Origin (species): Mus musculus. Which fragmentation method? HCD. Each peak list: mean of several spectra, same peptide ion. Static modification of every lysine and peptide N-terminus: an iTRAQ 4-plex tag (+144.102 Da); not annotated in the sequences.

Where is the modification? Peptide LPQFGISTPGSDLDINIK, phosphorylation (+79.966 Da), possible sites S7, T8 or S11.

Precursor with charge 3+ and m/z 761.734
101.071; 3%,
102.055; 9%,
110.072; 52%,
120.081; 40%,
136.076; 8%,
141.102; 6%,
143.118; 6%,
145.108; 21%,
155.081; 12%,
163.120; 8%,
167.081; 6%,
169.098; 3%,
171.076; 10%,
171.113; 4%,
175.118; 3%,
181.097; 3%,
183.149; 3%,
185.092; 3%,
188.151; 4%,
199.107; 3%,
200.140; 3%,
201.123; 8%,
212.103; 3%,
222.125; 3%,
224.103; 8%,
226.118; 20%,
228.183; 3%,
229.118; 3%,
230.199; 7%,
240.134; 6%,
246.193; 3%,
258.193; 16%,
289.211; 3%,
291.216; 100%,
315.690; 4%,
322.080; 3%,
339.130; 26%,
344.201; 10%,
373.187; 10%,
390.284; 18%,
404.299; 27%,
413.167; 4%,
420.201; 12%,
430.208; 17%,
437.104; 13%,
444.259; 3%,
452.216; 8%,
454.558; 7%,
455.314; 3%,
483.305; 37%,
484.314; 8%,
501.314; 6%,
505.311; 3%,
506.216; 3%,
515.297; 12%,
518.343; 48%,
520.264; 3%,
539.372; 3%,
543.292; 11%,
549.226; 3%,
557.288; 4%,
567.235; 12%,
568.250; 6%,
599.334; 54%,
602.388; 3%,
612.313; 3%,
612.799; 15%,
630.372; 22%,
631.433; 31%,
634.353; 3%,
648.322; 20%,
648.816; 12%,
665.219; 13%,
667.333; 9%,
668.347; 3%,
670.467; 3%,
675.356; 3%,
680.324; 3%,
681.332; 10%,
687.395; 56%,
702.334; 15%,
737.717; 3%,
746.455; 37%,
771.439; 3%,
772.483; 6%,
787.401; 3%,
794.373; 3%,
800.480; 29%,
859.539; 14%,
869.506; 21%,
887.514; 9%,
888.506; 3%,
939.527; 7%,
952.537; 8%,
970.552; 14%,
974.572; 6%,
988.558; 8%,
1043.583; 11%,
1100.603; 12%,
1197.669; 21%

The answer is S11, corresponding to LPQFGISTPGS(+79.97)DLDINIK. There is a fit between y10^2+ at 648.322 and b8 at 988.558 and S11, and none between y10^2+ at 648.322 and b8 at 988.558 and T8. S11 accounts for y10^2+ at 648.322, b7 at 887.514 and b8 at 988.558, which S7 cannot do.

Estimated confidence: confident, 99%
Ion assignments:
m/z 101.071: imm Q
m/z 120.081: imm F
m/z 143.118: internal GI-28
m/z 145.108: whole tag
m/z 155.081: internal PG
m/z 171.113: internal GI
m/z 181.097: internal TP-18
m/z 199.107: internal TP
m/z 201.123: internal IS
m/z 226.118: internal PQ
m/z 229.118: internal DL
m/z 230.199: a1
m/z 258.193: b1
m/z 291.216: y1
m/z 322.080: internal PGS(+79.97)
m/z 373.187: internal PQF
m/z 404.299: y2
m/z 430.208: internal PQFG
m/z 437.104: internal PGS(+79.97)D
m/z 455.314: a3
m/z 483.305: b3
m/z 484.314: b3 isotope
m/z 501.314: y3-17
m/z 518.343: y3
m/z 543.292: internal PQFGI
m/z 599.334: y10-98^2+
m/z 630.372: b4
m/z 631.433: y4
m/z 648.322: y10^2+
m/z 648.816: y10^2+ isotope
m/z 665.219: internal PGS(+79.97)DLD
m/z 687.395: b5
m/z 746.455: y5
m/z 772.483: a6
m/z 800.480: b6
m/z 859.539: y6
m/z 869.506: b7-18
m/z 887.514: b7
m/z 888.506: b7 isotope
m/z 970.552: b8-18
m/z 974.572: y7
m/z 988.558: b8
m/z 1043.583: y8-98
m/z 1100.603: y9-98
m/z 1197.669: y10-98